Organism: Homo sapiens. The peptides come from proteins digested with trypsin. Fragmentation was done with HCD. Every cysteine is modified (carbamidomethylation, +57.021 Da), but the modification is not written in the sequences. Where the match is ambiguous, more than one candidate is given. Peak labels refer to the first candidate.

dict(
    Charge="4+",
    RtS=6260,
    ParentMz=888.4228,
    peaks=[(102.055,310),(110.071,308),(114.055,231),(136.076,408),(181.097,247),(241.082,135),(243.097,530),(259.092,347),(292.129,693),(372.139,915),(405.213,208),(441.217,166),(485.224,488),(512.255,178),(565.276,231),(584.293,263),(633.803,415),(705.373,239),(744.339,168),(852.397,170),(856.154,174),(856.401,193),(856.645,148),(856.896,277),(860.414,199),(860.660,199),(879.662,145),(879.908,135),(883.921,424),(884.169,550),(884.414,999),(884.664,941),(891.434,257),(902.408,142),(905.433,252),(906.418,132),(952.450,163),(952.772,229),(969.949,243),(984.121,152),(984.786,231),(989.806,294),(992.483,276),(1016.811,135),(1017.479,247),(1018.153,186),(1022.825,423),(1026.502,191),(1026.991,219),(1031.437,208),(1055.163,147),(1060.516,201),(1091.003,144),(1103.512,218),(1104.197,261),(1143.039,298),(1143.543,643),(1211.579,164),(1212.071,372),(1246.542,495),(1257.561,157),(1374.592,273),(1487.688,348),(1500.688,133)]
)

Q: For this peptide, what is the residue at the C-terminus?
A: Lysine (K).

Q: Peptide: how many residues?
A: Number of residues: 29.

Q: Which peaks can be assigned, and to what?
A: 705.373 is y5; 891.434 is y7 +AD; 992.483 is y8 +T; 565.276 is y9^2 +H; 633.803 is y10^2 +H; 905.433 is y15^2; 969.949 is y16^2 +E; 1026.502 is y17^2 +L; 1091.003 is y18^2 +E; 989.806 is y24^3; 1022.825 is y25^3 +V; 1060.516 is y26^3 +L; 1103.512 is y27^3 +E; 114.055 is b1 +[+42.0106]-A; 243.097 is b2 +E; 372.139 is b3 +E; 485.224 is b4 +L; 584.293 is b5 +V; 1257.561 is b10; 1143.039 is b19^2; 1211.579 is b20^2 +H; 1017.479 is y17-18^2; 883.921 is prec-18^4; 884.169 is prec-17^4; 241.082 is internal EE-18; 259.092 is internal EE; 102.055 is immonium E; 110.071 is immonium H; 884.414 is prec-17^4 isotope; 884.664 is prec-17^4 2nd isotope; 1143.543 is b19^2 isotope; 1212.071 is b20^2 isotope

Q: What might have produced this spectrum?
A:
1) [+42.0106]-AEELVLERCDLELETNGRDHHTADLCREK: near certain, 99%

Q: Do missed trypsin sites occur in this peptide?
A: 3 missed: after R8, R18 and R27.

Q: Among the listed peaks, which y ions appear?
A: y5, y7, y8, y9, y10, y15, y16, y17, y18, y24, y25, y26 and y27.

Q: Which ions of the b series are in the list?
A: b1, b2, b3, b4, b5, b10, b19 and b20.

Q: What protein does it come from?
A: Protein-glutamine gamma-glutamyltransferase 2 (TGM2, P21980), residues 2 to 30.